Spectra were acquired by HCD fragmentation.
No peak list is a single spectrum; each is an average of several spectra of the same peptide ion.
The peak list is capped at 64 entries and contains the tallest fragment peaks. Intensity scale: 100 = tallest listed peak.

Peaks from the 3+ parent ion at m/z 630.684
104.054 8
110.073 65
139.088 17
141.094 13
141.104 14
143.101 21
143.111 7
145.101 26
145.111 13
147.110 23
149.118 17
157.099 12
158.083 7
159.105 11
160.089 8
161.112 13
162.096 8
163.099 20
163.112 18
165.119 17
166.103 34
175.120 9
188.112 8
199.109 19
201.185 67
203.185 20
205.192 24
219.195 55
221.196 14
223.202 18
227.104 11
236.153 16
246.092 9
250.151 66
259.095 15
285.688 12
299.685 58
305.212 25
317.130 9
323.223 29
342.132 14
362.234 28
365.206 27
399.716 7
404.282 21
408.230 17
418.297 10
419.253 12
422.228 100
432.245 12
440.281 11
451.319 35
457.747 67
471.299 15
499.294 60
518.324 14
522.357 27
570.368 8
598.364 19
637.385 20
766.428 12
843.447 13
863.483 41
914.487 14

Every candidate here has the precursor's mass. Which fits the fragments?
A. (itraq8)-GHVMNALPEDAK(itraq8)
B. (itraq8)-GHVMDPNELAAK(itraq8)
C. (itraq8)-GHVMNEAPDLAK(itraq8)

A = (itraq8)-GHVMNALPEDAK(itraq8).

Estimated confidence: 0.99
Fragment annotation: 422.228: b5^2; 457.747: b6^2; 250.151: b2^2; 110.073: imm(H); 499.294: b2; 299.685: b3^2; 863.483: y5; 451.319: y1; 362.234: b1; 365.206: b4^2; 522.357: y2; 305.212: whole tag; 637.385: y3; 598.364: b3; 199.109: internal PE-CO; 471.299: a2; 914.487: b6; 342.132: internal PED; 843.447: b5; 766.428: y4; 432.245: y5^2; 227.104: internal PE; 246.092: internal MN; 317.130: internal MNA; 104.054: imm(M); 570.368: a3